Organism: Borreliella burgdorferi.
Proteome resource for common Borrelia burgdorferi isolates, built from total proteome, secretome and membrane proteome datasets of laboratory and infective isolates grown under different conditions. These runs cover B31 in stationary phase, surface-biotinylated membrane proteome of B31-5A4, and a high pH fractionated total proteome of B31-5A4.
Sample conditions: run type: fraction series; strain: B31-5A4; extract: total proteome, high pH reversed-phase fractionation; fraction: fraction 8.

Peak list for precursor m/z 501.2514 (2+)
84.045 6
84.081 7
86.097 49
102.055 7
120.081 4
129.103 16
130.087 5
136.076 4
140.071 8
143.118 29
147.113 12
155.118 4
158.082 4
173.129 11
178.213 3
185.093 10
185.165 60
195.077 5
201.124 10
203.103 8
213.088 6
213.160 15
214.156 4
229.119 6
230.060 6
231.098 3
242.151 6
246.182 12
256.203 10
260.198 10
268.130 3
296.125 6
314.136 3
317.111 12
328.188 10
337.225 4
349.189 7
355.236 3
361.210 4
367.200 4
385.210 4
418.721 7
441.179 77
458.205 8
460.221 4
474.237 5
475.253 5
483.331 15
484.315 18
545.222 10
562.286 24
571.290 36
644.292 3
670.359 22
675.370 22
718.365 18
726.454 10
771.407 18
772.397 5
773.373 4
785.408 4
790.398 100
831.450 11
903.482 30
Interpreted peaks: 84.081 -> K-NH3 immonium | 86.097 -> L/I immonium | 129.103 -> y1-H2O | 130.087 -> y1-NH3 | 136.076 -> Y immonium | 147.113 -> y1 | 260.198 -> y2 | 675.370 -> y6
Candidate peptides:
  YYN(deam)NSVIK (confidence 45%)
  YYNN(deam)SVIK (confidence 40%)
Same sequence; the site is what is uncertain.
Measured neutral mass: 1000.488 Da